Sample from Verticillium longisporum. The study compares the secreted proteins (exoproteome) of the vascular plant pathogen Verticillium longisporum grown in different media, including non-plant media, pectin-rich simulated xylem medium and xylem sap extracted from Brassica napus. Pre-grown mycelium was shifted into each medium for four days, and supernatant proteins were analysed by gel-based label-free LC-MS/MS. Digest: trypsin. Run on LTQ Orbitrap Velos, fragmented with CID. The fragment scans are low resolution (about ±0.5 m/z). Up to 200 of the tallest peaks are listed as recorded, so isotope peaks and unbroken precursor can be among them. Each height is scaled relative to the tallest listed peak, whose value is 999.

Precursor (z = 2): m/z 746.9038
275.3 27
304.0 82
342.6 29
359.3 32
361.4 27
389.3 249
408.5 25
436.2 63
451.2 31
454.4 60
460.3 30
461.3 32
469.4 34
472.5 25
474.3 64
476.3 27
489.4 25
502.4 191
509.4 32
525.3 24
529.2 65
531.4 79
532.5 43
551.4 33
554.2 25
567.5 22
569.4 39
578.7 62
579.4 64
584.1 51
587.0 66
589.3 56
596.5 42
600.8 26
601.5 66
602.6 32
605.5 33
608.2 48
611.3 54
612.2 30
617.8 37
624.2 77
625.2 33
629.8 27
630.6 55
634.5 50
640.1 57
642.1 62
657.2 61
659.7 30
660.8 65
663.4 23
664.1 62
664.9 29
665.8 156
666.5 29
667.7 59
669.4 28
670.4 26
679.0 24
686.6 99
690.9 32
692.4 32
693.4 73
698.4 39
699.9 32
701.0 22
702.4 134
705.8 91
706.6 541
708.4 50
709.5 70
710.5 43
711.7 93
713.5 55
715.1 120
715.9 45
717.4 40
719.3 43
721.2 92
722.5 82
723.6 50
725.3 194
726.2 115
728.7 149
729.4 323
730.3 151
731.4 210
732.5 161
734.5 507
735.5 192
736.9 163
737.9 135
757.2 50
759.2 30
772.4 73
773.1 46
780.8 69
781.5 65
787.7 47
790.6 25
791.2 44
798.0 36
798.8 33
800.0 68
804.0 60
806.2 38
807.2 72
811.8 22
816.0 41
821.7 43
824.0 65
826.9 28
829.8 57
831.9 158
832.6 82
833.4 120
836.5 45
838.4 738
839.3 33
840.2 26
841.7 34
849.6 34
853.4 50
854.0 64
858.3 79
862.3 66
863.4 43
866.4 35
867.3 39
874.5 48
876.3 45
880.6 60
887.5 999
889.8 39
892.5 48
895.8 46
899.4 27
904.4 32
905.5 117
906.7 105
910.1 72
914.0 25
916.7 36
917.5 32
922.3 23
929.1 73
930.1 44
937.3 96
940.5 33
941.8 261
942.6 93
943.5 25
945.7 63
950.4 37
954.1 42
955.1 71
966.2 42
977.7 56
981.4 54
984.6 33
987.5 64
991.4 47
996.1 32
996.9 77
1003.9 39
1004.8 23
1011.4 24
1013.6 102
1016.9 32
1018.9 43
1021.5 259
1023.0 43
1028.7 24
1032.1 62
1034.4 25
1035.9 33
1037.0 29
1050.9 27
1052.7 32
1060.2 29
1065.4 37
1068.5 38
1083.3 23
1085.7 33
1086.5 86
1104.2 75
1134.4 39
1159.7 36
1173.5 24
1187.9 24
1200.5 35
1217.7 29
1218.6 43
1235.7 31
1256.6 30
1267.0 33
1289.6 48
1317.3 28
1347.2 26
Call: GTVTIDGFTVINAGK
Reliability: 0.90
Modifications: none | Share of listed intensity explained: 9% | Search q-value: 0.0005 | Stretches of unproven order: G1-V3, D6-G7, A13-K15
Interpreted peaks: 275.3: y3+, 389.3: y4+, 502.4: y5+, 601.5: y6+, 702.4: y7+, 849.6: y8+, 1021.5: y10+, 1235.7: y12+, 359.3: b4+, 892.5: b9+, 569.4: b6-H2O+, 1086.5: b11-H2O+, 602.6: y6+ iso1